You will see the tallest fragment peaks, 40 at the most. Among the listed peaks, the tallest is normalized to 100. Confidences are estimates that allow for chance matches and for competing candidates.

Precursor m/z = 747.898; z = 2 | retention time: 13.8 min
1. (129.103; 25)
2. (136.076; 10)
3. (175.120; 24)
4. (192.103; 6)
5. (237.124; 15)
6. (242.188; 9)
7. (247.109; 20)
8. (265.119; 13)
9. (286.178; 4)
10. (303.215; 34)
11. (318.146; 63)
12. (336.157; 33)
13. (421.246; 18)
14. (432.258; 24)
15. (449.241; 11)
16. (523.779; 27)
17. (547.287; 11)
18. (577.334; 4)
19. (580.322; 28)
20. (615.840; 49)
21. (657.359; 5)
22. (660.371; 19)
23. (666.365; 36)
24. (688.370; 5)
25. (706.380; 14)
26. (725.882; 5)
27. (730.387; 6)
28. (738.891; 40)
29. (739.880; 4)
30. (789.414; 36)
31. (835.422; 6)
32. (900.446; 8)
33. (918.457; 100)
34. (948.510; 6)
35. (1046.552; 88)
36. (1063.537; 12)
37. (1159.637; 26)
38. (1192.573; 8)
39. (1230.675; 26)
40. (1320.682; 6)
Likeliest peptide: YTALKEELDEKR
Reliability: secure
Mods: none; Monoisotopic mass: 1493.7726 Da; Intensity explained: 95%; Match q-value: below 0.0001; Protein's organism: Nitratidesulfovibrio vulgaris; Neutral mass: 1493.781 Da
Labelled peaks:
175.12	y1
303.22	y2
432.26	y3
547.29	y4
660.37	y5
789.41	y6
918.46	y7
1046.55	y8
523.78	y8++
1159.64	y9
580.32	y9++
1230.68	y10
615.84	y10++
666.37	y11++
265.12	b2
336.16	b3
449.24	b4
577.33	b5
706.38	b6
835.42	b7
948.51	b8
1063.54	b9
1192.57	b10
1320.68	b11
900.45	y7-H2O
657.36	y11-H2O++
247.11	b2-H2O
318.15	b3-H2O
688.37	b6-H2O
237.12	a2
421.25	a4
738.89	p-H2O++
242.19	int. LK
286.18	int. TAL
136.08	immonium Y

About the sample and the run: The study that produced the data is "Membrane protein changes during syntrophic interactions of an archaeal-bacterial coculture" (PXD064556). Species listed for the study: Nitratidesulfovibrio vulgaris str. Hildenborough and Methanococcus maripaludis S2. Recorded for this sample: material: whole cells; medium: CCMA medium, anaerobic, 37 °C; time: stationary phase. Protease for the digest: trypsin. The instrument in this experiment was Orbitrap Exploris 480; ions were fragmented by HCD.